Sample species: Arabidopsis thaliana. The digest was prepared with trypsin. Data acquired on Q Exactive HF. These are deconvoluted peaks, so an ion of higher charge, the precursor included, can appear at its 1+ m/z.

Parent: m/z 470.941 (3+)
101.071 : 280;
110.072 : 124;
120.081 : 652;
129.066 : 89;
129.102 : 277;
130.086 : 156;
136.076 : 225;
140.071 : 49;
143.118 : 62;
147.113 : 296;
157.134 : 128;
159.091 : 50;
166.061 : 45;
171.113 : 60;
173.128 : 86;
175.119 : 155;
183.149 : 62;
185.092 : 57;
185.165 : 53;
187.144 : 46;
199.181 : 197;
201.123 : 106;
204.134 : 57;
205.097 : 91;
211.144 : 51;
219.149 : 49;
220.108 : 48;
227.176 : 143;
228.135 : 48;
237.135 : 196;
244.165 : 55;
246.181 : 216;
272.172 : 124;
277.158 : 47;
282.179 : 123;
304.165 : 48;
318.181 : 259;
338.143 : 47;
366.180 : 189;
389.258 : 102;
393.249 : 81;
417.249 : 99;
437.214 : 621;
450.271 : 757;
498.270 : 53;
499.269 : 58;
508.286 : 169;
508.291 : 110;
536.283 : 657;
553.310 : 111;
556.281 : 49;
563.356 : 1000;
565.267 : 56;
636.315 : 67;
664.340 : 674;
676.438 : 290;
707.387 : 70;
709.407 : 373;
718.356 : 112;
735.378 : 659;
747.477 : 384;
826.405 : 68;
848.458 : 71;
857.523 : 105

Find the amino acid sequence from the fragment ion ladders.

For the precursor at m/z 470.941 in charge state 3+, the neutral mass is 1409.801 Da.

The y ladder begins at 19.018 (water plus a proton) and is read from the C-terminus:
y1 147.113: +128.095 = K
y2 246.181: +99.068 = V
y3 393.249: +147.068 = F
y4 450.271: +57.022 = G
y5 563.356: +113.085 = L/I
y6 676.438: +113.082 = L/I
y7 747.477: +71.039 = A
Last y ion to MH+: 663.33 = a gap, left open

Start at 1.007 (a proton) and follow the b series from the N-terminus:
b2 237.135: +236.128 = tentatively H + V, order unknown
b3 366.180: +129.045 = E
b4 437.214: +71.034 = A
b5 536.283: +99.069 = V
b6 664.340: +128.057 = Q
b7 735.378: +71.038 = A
b8 848.458: +113.080 = L/I

Reading, N- to C-terminus: <236.128>EAVQALLGFVK (unresolved stretches are given as masses). I and L are not distinguished.

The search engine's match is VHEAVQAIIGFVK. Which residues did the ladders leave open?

236.128 Da is VH, whose residues add up to 236.127.
The peptide's calculated mass is 1409.803 Da.

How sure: 0.99
Assigned peaks: {"101.07": "imm. Q", "110.07": "imm. H", "120.08": "imm. F", "129.10": "y1-H2O", "130.09": "y1-NH3", "143.12": "internal-AV-CO", "147.11": "y1", "171.11": "internal-AV", "199.18": "internal-II-CO", "205.10": "internal-GF", "227.18": "internal-II", "228.14": "internal-VQ", "237.14": "b2", "246.18": "y2", "282.18": "y5^2+", "304.17": "internal-GFV", "318.18": "internal-IGF", "338.14": "internal-HEA", "366.18": "b3", "393.25": "y3", "417.25": "internal-IGFV", "437.21": "b4", "450.27": "y4", "508.29": "a5", "536.28": "b5", "563.36": "y5", "664.34": "b6", "676.44": "y6", "707.39": "a7", "718.36": "b7-NH3", "735.38": "b7", "747.48": "y7", "848.46": "b8"}